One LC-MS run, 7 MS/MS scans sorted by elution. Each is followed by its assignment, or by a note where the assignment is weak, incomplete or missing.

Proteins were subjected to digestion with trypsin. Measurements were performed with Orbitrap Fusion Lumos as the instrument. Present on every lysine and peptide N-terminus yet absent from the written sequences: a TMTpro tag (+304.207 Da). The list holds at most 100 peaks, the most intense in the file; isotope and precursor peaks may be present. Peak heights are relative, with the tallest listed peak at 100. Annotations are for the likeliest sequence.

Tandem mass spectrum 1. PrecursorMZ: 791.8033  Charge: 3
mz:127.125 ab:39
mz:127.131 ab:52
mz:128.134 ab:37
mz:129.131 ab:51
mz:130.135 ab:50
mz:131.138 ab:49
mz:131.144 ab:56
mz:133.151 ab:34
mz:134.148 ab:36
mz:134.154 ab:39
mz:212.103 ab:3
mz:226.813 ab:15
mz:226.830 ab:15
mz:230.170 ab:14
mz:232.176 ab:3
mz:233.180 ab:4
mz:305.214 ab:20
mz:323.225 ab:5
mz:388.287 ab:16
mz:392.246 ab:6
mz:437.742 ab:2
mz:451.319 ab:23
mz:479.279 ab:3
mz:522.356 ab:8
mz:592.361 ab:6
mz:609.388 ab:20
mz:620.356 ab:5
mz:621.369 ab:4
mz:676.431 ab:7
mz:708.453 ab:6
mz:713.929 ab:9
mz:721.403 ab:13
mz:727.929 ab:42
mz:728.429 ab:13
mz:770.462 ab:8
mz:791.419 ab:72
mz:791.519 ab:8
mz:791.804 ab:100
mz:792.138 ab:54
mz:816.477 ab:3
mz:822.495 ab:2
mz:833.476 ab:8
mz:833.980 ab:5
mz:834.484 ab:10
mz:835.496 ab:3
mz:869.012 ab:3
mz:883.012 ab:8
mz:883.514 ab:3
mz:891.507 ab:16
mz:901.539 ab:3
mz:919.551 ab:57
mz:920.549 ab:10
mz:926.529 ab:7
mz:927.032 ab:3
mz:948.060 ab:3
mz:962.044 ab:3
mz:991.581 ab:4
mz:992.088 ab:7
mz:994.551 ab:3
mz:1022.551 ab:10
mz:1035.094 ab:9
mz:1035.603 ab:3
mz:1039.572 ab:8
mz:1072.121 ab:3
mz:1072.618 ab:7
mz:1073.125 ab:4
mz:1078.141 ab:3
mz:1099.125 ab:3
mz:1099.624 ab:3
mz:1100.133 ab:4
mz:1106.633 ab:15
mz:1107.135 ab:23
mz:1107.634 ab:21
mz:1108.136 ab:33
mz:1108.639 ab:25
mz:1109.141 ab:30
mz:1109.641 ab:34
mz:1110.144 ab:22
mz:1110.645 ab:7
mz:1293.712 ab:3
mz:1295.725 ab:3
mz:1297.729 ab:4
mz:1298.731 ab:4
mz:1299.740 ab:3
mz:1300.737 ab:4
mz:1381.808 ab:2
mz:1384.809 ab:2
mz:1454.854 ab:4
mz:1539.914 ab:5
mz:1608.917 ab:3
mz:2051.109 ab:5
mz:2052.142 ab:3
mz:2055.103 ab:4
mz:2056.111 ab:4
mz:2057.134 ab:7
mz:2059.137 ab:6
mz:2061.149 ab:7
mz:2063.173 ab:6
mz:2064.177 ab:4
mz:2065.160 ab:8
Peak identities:
y1 +K 451.319
y2 +A 522.356
y3 +S 609.388
y4 +V 708.453
y5 +N 822.495
y6 +P 919.551
y7^2+ +K 676.431
y9 +GM 1539.914
y9^2+ 770.462
y12^2+ +LT(+27.99)I 948.060
y13^2+ +S 991.581
b1 +S 392.246
b2 +S 479.279
b3 +L 592.361
b4 +T(+27.99) 721.403
b5 +I 834.484
b6 +G 891.507
b7 +M 1022.551
b8 +K 1454.854
b8^2+ 727.929
b10^2+ +PN 833.476
b11^2+ +V 883.012
b12^2+ +S 926.529
b13^2+ +A 962.044
y6-18 901.539
b5-18 816.477
a7 994.551
precursor^3+ 791.804
internal-PN 212.103
internal-GMK 621.369
tag ion 305.214
reporter 127.125
reporter 127.131
reporter 128.134
reporter 129.131
reporter 130.135
reporter 131.138
reporter 131.144
reporter 133.151
reporter 134.148
reporter 134.154
b8^2+ 13C 728.429
precursor^3+ 13C 792.138
b10^2+ 13C 833.980
b11^2+ 13C 883.514
y6 13C 920.549
b12^2+ 13C 927.032
y13^2+ 13C 992.088
Putative peptide: SSLT(+27.99)IGMKPNVSAK
Confidence: 70%
Alternatives: SS(+27.99)LTIGMKPNVSAK (10%); anything else (20%)

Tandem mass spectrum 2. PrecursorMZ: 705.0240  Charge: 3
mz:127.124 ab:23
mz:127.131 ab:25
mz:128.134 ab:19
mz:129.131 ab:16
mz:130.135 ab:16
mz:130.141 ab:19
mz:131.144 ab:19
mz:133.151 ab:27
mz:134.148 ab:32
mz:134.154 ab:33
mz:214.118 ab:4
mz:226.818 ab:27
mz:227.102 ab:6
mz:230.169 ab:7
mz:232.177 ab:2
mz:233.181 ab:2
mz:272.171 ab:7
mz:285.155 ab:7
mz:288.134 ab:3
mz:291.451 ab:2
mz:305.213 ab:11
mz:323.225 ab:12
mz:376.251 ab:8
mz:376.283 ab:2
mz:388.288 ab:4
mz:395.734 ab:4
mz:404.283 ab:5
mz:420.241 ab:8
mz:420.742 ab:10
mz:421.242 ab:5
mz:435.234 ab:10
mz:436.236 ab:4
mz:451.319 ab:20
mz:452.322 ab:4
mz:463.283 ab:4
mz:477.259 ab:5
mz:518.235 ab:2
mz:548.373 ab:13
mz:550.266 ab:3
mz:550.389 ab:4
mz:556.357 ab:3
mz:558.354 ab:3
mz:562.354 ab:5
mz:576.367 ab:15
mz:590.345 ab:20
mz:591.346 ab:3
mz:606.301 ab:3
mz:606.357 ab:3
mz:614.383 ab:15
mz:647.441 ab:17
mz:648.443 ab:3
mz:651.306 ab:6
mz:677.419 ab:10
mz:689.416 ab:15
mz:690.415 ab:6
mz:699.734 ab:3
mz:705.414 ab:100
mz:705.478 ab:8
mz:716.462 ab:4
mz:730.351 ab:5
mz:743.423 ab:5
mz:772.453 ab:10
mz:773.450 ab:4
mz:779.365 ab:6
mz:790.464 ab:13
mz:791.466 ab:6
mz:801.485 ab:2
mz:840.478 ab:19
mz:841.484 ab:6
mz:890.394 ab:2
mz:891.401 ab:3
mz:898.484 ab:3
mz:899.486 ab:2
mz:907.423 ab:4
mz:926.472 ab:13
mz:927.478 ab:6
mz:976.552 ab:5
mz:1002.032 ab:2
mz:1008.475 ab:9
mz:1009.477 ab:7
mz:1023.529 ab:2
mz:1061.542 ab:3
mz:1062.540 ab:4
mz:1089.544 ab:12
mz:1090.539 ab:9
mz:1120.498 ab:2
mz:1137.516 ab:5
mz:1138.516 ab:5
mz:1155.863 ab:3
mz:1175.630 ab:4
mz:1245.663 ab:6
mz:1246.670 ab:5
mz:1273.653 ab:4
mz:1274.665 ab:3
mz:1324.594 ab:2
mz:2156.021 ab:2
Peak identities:
y2 +PR 272.171
y3 +Y 435.234
y4 +D 550.266
y5 +T 651.306
y6 +Q 779.365
y7 +Q 907.423
y8 +T 1008.475
y9 +E 1137.516
b1 +N(+0.98) 420.241
b2 +G 477.259
b3 +L 590.345
b4 +V 689.416
b5 +T 790.464
b6 +W 976.552
y7-17 890.394
y9-17 1120.498
b5-18 772.453
a3 562.354
tag ion 305.213
reporter 127.124
reporter 127.131
reporter 128.134
reporter 129.131
reporter 130.135
reporter 130.141
reporter 131.144
reporter 133.151
reporter 134.148
reporter 134.154
b1 13C 421.242
y3 13C 436.236
b3 13C 591.346
b4 13C 690.415
b5-18 13C 773.450
b5 13C 791.466
y8 13C 1009.477
y9 13C 1138.516
Putative peptide: N(+0.98)GLVTWETQQTDYPR
Confidence: 99%

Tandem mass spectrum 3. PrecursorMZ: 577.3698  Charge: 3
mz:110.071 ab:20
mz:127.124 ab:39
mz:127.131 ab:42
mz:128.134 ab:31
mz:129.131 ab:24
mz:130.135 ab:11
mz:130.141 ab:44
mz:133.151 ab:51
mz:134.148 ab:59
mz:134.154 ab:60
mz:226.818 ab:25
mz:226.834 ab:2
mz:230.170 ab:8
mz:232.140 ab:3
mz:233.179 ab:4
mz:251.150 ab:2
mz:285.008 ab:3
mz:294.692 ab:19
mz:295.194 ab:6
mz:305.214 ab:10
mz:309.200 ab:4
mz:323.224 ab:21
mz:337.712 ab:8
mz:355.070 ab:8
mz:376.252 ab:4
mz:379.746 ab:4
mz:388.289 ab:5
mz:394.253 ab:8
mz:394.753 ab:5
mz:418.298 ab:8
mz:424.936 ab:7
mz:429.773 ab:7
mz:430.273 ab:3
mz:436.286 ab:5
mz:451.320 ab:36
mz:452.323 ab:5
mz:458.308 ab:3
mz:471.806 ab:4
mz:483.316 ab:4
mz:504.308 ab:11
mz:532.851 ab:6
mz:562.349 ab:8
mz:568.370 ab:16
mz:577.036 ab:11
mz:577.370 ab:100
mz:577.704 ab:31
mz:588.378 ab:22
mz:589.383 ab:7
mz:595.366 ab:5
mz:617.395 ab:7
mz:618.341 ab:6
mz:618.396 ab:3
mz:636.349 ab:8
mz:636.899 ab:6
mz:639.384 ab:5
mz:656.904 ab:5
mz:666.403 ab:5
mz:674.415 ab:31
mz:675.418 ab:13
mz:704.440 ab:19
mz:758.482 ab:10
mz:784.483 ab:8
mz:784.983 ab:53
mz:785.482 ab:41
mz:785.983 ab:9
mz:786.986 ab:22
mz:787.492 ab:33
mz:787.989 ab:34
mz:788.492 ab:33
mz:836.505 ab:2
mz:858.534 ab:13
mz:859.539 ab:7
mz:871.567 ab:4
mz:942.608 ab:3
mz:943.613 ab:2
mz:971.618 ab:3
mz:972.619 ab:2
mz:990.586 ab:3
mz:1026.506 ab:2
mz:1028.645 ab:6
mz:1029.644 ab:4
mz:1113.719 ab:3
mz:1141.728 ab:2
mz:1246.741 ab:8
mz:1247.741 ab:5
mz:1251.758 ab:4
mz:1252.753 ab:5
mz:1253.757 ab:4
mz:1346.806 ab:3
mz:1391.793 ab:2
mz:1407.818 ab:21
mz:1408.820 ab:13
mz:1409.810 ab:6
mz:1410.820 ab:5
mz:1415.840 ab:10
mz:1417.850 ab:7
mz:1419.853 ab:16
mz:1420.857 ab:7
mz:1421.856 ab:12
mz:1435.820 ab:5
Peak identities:
y1 +K 451.320
y2 +H 588.378
y2^2+ 294.692
y4 +GL 758.482
y4^2+ 379.746
y5 +L 871.567
y5^2+ 436.286
y6 +A 942.608
y6^2+ 471.806
b1 +A 376.252
b2 +Q 504.308
b3 +L 617.395
b4 +G 674.415
b5 +I 787.492
b6 +A 858.534
b7 +L 971.618
b8 +G 1028.645
b9 +L 1141.728
precursor^3+ 577.036
imm(H) 110.071
tag ion 305.214
reporter 127.124
reporter 127.131
reporter 128.134
reporter 129.131
reporter 130.135
reporter 130.141
reporter 133.151
reporter 134.148
reporter 134.154
y2^2+ 13C 295.194
y1 13C 452.323
precursor^3+ 13C 577.370
precursor^3+ 13C2 577.704
y2 13C 589.383
b3 13C 618.396
b4 13C 675.418
b5 13C 788.492
b6 13C 859.539
y6 13C 943.613
b7 13C 972.619
b8 13C 1029.644
Putative peptide: AQLGIALGLHK via the M+1 peak
Confidence: 99%

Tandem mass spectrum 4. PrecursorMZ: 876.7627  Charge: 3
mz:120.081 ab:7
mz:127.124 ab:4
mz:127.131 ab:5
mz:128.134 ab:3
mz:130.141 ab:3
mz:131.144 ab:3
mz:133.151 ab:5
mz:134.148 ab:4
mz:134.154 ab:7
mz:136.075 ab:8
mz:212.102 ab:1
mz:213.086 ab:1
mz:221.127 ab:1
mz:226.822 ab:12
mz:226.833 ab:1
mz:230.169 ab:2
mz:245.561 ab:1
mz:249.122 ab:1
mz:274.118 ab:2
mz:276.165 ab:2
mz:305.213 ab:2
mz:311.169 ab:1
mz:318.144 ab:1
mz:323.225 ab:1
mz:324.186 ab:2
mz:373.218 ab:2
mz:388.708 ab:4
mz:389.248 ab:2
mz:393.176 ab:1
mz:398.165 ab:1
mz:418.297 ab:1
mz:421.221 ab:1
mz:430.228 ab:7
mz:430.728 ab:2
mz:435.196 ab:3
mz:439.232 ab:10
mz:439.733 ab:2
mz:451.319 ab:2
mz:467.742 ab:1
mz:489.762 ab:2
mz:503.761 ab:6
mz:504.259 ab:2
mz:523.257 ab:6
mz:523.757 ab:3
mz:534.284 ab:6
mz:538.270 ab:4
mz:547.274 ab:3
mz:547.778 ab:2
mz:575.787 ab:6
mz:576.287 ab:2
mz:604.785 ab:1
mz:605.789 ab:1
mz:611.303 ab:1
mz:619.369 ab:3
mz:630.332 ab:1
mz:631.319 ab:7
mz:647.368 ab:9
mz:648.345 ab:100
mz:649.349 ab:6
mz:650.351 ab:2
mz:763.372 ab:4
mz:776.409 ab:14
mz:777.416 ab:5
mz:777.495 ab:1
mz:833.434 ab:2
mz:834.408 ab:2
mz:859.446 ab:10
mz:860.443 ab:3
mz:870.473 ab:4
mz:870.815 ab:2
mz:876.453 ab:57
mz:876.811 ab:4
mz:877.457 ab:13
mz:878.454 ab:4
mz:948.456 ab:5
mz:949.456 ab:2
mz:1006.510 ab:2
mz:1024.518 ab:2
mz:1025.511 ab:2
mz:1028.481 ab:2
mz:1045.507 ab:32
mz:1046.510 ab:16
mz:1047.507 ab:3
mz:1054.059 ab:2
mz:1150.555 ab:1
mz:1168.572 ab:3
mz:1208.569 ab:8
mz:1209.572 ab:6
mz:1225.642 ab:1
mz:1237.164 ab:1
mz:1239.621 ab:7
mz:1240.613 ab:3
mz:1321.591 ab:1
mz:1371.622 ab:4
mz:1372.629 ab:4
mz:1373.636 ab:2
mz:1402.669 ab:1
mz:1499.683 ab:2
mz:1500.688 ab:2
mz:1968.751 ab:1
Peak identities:
y2 +TR 276.165
y3 +I 389.248
y5 +QM 648.345
y6 +D 763.372
y7 +A 834.408
y8 +N 948.456
b2 +DN 534.284
b3 +I 647.368
b4 +E 776.409
b6 +TF 1024.518
b8 +SG 1168.572
b9 +A 1239.621
b10 +Y 1402.669
y5-17 631.319
b3-17 630.332
b5-18 859.446
b6-18 1006.510
b8-18 1150.555
a3 619.369
internal-TF-28 221.127
internal-TF 249.122
internal-TFSG 393.176
imm(F) 120.081
imm(Y) 136.075
tag ion 305.213
reporter 127.124
reporter 127.131
reporter 128.134
reporter 130.141
reporter 131.144
reporter 133.151
reporter 134.148
reporter 134.154
y5 13C 649.349
y5 13C2 650.351
b4 13C 777.416
b5-18 13C 860.443
y8 13C 949.456
Putative peptide: DNIETFSGAYYP(+15.99)NADQMITR via the M+2 peak
Confidence: 90%

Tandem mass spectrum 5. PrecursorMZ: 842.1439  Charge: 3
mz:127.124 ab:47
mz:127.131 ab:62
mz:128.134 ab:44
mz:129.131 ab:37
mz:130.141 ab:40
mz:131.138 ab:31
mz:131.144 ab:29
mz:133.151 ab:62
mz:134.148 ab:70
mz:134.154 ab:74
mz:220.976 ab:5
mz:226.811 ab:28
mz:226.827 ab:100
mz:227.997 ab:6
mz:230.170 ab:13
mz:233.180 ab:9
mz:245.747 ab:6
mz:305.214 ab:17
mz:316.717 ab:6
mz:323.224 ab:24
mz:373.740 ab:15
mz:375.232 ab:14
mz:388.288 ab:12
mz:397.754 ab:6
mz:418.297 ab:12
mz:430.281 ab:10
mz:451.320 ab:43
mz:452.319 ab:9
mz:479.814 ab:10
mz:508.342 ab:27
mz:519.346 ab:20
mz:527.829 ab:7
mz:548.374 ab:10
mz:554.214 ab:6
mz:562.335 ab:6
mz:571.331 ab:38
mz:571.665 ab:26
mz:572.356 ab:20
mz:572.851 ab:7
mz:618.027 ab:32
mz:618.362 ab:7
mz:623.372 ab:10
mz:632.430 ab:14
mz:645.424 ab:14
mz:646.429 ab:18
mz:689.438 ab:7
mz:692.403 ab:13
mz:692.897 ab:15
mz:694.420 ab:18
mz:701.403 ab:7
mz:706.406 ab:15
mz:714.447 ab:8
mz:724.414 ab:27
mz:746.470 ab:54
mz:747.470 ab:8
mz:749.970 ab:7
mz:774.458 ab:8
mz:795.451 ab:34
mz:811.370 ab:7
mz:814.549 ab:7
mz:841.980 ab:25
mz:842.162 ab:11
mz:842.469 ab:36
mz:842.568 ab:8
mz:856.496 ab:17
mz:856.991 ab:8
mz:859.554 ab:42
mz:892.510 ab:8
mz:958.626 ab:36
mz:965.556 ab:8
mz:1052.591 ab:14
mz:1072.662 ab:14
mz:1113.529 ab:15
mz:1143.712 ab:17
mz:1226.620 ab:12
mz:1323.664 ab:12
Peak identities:
y1 +K 451.320
y2 +G 508.342
y3 +S(+27.99) 623.372
y4 +T 724.414
y5 +A 795.451
y7 +GL 965.556
y8 +S 1052.591
b2 +TI 519.346
b3 +L 632.430
b4 +N 746.470
b5 +L 859.554
b6 +V 958.626
b7 +N 1072.662
b8 +A 1143.712
y4-18 706.406
tag ion 305.214
reporter 127.124
reporter 127.131
reporter 128.134
reporter 129.131
reporter 130.141
reporter 131.138
reporter 131.144
reporter 133.151
reporter 134.148
reporter 134.154
b4 13C 747.470
Putative peptide: TILNLVNAGNSASGLATS(+27.99)GK
Confidence: 85%
Alternatives: anything else (15%)

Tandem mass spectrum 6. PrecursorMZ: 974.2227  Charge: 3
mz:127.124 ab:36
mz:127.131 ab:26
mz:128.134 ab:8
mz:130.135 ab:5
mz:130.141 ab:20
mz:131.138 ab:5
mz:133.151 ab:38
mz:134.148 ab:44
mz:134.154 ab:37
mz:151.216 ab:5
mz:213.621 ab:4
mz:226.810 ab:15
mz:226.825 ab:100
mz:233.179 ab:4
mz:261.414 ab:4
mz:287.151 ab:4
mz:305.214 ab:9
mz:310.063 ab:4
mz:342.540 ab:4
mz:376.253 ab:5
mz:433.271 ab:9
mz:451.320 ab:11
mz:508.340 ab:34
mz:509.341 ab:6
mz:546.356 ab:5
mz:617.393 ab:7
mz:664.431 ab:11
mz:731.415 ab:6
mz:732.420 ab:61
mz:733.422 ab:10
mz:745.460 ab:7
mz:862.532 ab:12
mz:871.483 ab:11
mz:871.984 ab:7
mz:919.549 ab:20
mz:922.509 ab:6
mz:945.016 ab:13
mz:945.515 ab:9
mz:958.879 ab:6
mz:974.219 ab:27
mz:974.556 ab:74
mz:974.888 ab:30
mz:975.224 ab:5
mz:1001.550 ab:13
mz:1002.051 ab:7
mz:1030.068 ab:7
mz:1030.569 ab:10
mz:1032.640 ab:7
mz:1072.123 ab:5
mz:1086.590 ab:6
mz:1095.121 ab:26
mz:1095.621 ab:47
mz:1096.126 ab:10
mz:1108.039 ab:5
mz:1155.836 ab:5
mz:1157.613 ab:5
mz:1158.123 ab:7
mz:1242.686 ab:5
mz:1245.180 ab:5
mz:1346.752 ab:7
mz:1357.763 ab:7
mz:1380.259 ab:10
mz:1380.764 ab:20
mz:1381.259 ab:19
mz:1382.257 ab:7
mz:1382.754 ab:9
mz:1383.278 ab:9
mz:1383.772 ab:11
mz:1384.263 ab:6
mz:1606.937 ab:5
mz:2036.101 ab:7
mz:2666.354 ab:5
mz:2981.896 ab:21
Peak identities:
y1 +K 451.320
y2 +G 508.340
y4 +GV 664.431
y6 +PT 862.532
y7 +G 919.549
y8 +L 1032.640
y18^2+ 1095.121
b1 +A 376.253
b2 +G 433.271
b3 +L 546.356
b4 +A 617.393
b5 +D 732.420
b14^2+ 871.483
b15^2+ +F 945.016
b16^2+ +L 1001.550
b17^2+ +G 1030.068
precursor^3+ 974.219
tag ion 305.214
reporter 127.124
reporter 127.131
reporter 128.134
reporter 130.135
reporter 130.141
reporter 131.138
reporter 133.151
reporter 134.148
reporter 134.154
y2 13C 509.341
b5 13C 733.422
b14^2+ 13C 871.984
b15^2+ 13C 945.515
precursor^3+ 13C 974.556
precursor^3+ 13C2 974.888
precursor^3+ 13C3 975.224
b16^2+ 13C 1002.051
b17^2+ 13C 1030.569
y18^2+ 13C 1095.621
y18^2+ 13C2 1096.126
Putative peptide: AGLADPNRPIGS(+27.99)FLFLGPTGVGK
Confidence: 75%
Alternatives: anything else (25%)

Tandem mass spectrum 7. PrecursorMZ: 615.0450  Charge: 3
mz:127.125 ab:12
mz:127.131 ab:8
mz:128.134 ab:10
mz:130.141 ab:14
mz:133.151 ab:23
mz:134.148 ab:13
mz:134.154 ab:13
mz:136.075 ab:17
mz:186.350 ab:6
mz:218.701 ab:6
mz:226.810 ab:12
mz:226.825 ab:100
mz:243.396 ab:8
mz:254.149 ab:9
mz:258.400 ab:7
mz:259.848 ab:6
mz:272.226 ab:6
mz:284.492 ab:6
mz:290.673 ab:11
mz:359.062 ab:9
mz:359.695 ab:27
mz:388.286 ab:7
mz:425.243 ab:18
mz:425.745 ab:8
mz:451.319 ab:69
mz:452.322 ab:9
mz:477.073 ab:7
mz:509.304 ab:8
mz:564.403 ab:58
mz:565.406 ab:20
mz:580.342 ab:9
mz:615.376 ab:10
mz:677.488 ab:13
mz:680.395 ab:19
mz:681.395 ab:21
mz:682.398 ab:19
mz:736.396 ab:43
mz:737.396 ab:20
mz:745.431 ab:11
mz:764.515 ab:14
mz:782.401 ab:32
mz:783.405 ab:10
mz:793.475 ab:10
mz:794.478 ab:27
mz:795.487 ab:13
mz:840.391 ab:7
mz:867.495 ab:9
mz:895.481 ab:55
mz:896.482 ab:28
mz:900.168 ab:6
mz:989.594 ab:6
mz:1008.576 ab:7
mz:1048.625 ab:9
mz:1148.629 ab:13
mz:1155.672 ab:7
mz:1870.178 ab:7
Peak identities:
y1 +K 451.319
y2 +L 564.403
y3 +L 677.488
y4 +S 764.515
b2 +FG 509.304
b3 +A 580.342
b5 +S(+27.99)S 782.401
b6 +L 895.481
b7 +L 1008.576
b9-18 1148.629
a6 867.495
reporter 127.125
reporter 127.131
reporter 128.134
reporter 130.141
reporter 133.151
reporter 134.148
reporter 134.154
y1 13C 452.322
y2 13C 565.406
b5 13C 783.405
b6 13C 896.482
Putative peptide: FGAS(+27.99)SLLASLLK
Confidence: 45%
Alternatives: FGASS(+27.99)LLASLLK (45%)